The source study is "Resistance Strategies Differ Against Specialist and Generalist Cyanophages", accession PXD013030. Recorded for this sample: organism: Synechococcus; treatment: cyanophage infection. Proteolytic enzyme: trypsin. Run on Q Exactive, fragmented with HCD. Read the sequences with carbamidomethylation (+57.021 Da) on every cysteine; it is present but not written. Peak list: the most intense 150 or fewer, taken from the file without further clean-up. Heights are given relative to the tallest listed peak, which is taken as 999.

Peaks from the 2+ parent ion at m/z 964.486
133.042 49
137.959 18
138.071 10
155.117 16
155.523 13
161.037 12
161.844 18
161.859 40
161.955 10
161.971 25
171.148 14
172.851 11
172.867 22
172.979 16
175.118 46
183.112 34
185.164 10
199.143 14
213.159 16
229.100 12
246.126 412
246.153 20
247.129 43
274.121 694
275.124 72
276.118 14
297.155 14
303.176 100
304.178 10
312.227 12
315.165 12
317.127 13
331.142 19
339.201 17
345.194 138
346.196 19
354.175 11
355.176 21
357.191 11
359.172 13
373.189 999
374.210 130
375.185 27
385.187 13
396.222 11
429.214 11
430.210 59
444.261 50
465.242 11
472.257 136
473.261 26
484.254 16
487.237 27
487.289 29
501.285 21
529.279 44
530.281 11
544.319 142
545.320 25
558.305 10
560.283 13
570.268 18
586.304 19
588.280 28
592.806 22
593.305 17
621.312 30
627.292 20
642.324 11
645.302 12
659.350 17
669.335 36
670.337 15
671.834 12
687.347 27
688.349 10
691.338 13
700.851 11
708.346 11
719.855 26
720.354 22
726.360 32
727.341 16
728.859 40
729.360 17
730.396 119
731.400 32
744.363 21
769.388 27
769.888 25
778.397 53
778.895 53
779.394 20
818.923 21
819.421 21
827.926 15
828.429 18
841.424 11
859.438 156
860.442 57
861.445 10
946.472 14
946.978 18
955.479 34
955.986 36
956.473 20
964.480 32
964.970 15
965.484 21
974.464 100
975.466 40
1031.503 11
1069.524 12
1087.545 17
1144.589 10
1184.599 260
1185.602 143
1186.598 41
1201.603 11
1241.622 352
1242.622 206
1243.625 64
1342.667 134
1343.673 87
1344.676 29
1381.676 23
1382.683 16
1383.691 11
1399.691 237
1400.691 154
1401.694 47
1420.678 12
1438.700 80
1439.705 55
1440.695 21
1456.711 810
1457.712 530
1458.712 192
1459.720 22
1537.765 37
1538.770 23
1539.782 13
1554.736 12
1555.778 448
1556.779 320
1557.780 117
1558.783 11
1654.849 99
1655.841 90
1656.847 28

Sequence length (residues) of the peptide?
It contains 19 residues.

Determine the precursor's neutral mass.
(m/z − 1.00728) × 2 = 1926.957 Da.

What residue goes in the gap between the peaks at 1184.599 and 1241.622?
Observed 57.023, residue mass 57.021, matched to glycine (G).

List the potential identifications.
CLVVGGTGPLDEWGIAGAR, confident

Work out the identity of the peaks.
175.118: y1, 246.153: y2, 303.176: y3, 374.210: y4, 544.319: y6, 730.396: y7, 859.438: y8, 974.464: y9, 1087.545: y10, 1184.599: y11, 592.806: y11^2, 1241.622: y12, 621.312: y12^2, 1342.667: y13, 671.834: y13^2, 1399.691: y14, 1456.711: y15, 728.859: y15^2, 1555.778: y16, 778.397: y16^2, 1654.849: y17, 827.926: y17^2, 274.121: b2, 373.189: b3, 472.257: b4, 529.279: b5, 586.304: b6, 687.347: b7, 744.363: b8, 841.424: b9, 1069.524: b11, 1381.676: y14-H2O, 691.338: y14-H2O^2, 1438.700: y15-H2O, 719.855: y15-H2O^2, 1537.765: y16-H2O, 769.388: y16-H2O^2, 818.923: y17-H2O^2, 355.176: b3-H2O, 669.335: b7-H2O, 726.360: b8-H2O, 133.042: a1, 246.126: a2, 345.194: a3, 444.261: a4, 501.285: a5, 558.305: a6, 659.350: a7, 955.479: precursor-H2O^2, 964.480: precursor^2, 171.148: int(VV-CO), 185.164: int(LV-CO), 199.143: int(VV), 213.159: int(LV), 312.227: int(LVV), 315.165: int(VGGT), 357.191: int(WGI), 247.129: a2 M+1, 275.124: b2 M+1, 304.178: y3 M+1, 346.196: a3 M+1, 473.261: b4 M+1, 530.281: b5 M+1, 545.320: y6 M+1, 593.305: y11^2 M+1, 670.337: b7-H2O M+1, 688.349: b7 M+1, 720.354: y15-H2O^2 M+1, 729.360: y15^2 M+1, 731.400: y7 M+1, 769.888: y16-H2O^2 M+1, 778.895: y16^2 M+1, 779.394: y16^2 M+2, 819.421: y17-H2O^2 M+1, 828.429: y17^2 M+1, 860.442: y8 M+1, 861.445: y8 M+2, 955.986: precursor-H2O^2 M+1, 975.466: y9 M+1, 1185.602: y11 M+1, 1186.598: y11 M+2, 1242.622: y12 M+1, 1243.625: y12 M+2, 1343.673: y13 M+1, 1344.676: y13 M+2, 1382.683: y14-H2O M+1, 1383.691: y14-H2O M+2, 1400.691: y14 M+1, 1401.694: y14 M+2, 1439.705: y15-H2O M+1, 1457.712: y15 M+1, 1458.712: y15 M+2, 1459.720: y15 M+3, 1538.770: y16-H2O M+1, 1539.782: y16-H2O M+2, 1556.779: y16 M+1, 1557.780: y16 M+2, 1558.783: y16 M+3, 1655.841: y17 M+1, 1656.847: y17 M+2